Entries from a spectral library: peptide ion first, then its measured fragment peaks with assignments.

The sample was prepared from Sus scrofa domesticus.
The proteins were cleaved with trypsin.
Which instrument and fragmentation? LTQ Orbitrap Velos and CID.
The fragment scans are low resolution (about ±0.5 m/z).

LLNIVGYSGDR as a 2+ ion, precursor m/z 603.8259
175.06	5	y1
199.11	5	?
200.20	5	?
225.23	5	?
227.16	15	b2
228.17	6	?
242.15	9	?
272.23	11	y2-H2O
300.17	14	?
318.22	6	?
341.26	42	b3
345.25	6	?
347.22	7	y3
354.47	7	?
355.35	9	?
356.30	5	?
417.27	5	y4-NH3
426.40	11	a4
427.38	6	?
434.26	16	y4
435.51	6	?
440.10	20	?
447.92	7	?
454.37	21	b4
455.38	6	b4 13C
468.39	7	?
480.37	6	?
508.51	7	?
518.73	5	?
525.42	6	a5
536.45	20	b5-NH3
537.54	10	?
541.19	8	?
546.65	6	?
550.26	6	?
552.59	6	?
553.38	27	b5
557.56	5	?
563.24	7	?
565.15	5	?
576.38	9	?
622.41	14	?
623.54	6	?
654.33	93	y6
655.42	19	y6 13C
721.17	5	?
728.57	12	?
729.51	7	?
743.37	10	?
749.48	16	?
750.45	7	?
752.54	16	?
753.39	100	y7
754.52	20	y7 13C
756.48	5	b7-NH3
774.50	6	?
804.98	6	?
814.19	10	?
862.57	6	?
865.70	6	?
866.64	5	?
894.89	5	?
964.56	9	?
980.54	13	y9
Match confidence: very high, 99%

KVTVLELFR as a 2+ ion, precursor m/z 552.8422
171.08	4	?
183.18	5	?
185.10	7	?
213.23	4	?
215.28	4	?
228.25	8	b2
237.08	6	?
249.26	10	?
284.32	8	?
323.43	9	?
329.30	6	b3
339.18	4	?
361.59	4	?
367.35	4	?
390.08	5	?
429.36	6	?
435.38	18	y3
440.67	6	?
444.16	4	?
460.80	9	?
471.89	5	?
473.32	6	?
478.89	5	?
480.14	9	?
494.37	4	?
495.28	6	?
495.89	6	?
499.44	6	?
513.35	7	?
514.96	6	?
522.47	6	?
523.58	6	?
525.70	7	?
564.42	28	y4
565.40	6	y4 13C
571.22	9	?
581.18	5	?
606.33	11	?
654.68	4	?
670.47	5	b6
671.90	6	?
677.42	47	y5
678.43	10	y5 13C
679.51	6	?
686.86	11	?
690.48	42	?
691.40	8	?
720.08	5	?
743.79	7	?
768.62	7	?
776.46	17	y6
777.57	8	y6 13C
779.54	5	?
792.99	5	?
859.69	4	?
862.59	4	?
877.59	100	y7
878.50	38	y7 13C
879.68	18	?
958.52	6	?
976.65	30	y8
977.69	21	y8 13C
978.64	8	?
987.64	4	?
Match confidence: very high, 99%